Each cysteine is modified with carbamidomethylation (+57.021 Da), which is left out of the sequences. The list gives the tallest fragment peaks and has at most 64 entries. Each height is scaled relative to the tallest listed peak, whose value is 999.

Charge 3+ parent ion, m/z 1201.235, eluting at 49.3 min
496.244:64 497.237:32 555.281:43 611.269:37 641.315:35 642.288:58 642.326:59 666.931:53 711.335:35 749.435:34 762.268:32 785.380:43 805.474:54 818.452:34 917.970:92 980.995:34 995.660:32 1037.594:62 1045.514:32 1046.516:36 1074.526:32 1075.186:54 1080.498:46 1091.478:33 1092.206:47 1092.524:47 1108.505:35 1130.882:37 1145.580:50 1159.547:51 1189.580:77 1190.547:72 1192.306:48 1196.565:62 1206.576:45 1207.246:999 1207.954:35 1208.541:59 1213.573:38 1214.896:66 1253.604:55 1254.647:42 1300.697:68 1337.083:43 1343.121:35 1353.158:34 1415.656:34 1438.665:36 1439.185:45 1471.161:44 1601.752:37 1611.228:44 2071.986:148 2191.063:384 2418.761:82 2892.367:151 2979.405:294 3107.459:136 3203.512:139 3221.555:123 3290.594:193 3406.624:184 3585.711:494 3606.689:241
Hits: no reliable match

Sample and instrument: Protein digestion was performed with trypsin. Analysis was carried out on Q Exactive.